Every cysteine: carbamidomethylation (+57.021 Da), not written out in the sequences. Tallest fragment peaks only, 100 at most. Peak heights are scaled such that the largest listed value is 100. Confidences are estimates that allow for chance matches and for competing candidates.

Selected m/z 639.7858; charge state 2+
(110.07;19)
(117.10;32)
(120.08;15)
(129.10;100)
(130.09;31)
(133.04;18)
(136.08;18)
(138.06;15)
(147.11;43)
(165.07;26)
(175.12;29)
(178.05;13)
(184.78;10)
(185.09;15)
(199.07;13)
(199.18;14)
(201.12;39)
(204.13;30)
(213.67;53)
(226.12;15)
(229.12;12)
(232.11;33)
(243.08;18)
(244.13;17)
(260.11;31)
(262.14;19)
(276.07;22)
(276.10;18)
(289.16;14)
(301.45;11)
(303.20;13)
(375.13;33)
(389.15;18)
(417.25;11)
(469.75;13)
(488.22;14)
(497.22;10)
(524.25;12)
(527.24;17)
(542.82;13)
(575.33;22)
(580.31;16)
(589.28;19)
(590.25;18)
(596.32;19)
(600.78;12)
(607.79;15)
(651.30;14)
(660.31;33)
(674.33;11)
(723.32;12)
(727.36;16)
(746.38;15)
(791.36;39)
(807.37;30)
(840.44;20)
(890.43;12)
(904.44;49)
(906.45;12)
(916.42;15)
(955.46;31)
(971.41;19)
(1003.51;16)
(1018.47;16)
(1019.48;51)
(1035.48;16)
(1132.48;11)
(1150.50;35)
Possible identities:
  VCDLMAHM[+15.9949]ASK | 99%
Mods: oxidation on M8; Formula: C51H87N15O17S3; Precursor mass error: +0.3 ppm; Matched intensity: 44%; From protein: Glyceraldehyde-3-phosphate dehydrogenase (gapdh, Q5XJ10); Species: Danio rerio; Precursor neutral mass: 1277.557 Da; Order not fixed by the main ion series: H7-S10
Ions assigned:
m/z 147.11: y1
m/z 589.28: y5
m/z 660.31: y6
m/z 791.36: y7
m/z 904.44: y8
m/z 1019.48: y9
m/z 590.25: y10 2+
m/z 260.11: b2
m/z 375.13: b3
m/z 488.22: b4
m/z 129.10: y1-H2O
m/z 130.09: y1-NH3
m/z 596.32: y6-CH4SO
m/z 727.36: y7-CH4SO
m/z 840.44: y8-CH4SO
m/z 955.46: y9-CH4SO
m/z 232.11: a2
m/z 607.79: prec-CH4SO 2+
m/z 389.15: int. CDL
m/z 110.07: imm. H
m/z 133.04: imm. C(cam)
Probable co-eluting peptide: M[+15.9949]CCCAYNVGK (2+), giving y2 204.13, y3 303.20, y4 417.25, y5 580.31, y8 971.41

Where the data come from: Sampled organism(s): Danio rerio. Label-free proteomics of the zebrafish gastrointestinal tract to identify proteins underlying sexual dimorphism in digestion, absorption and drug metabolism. The sample: material: gastrointestinal tract. Proteins were digested with trypsin. Acquisition details: instrument Q Exactive HF, fragmentation HCD.